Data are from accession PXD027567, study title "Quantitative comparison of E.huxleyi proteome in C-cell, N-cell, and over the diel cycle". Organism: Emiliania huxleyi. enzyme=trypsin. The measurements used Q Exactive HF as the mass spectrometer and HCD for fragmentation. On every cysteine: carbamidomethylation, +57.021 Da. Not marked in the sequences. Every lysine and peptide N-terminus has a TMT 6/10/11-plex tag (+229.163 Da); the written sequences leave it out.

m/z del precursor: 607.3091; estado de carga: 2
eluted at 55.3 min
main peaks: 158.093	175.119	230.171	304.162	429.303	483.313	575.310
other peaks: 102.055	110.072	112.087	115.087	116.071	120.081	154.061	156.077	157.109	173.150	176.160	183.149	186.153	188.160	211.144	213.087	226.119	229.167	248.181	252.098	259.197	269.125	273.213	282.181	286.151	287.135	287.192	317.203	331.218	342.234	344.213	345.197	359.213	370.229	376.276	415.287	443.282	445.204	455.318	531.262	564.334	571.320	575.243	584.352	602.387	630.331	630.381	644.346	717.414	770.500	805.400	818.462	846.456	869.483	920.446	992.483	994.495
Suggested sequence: GM[Oxidation]IFSEER (probable, 90%)
Mods: oxidation on M2 | Elemental formula: C49[13C]4H85N12[15N]O17S | Monoisotopic mass: 1212.6012 Da | Intensity explained: 55% | Bond coverage: 3 of 7 | Neutral mass: 1212.604 Da | Residues the ladder does not order: M2-E6
Peak identities:
175.12  y1
304.16  y2
287.19  b1
157.11  y1-H2O
158.09  y1-NH3
286.15  y2-H2O
287.14  y2-NH3
370.23  b2-CH4SO
483.31  b3-CH4SO
630.38  b4-CH4SO
717.41  b5-CH4SO
846.46  b6-CH4SO
259.20  a1
575.31  precursor-CH4SO 2+
102.06  Imm-E
112.09  Imm-R-NH3
120.08  Imm-F
230.17  intact tag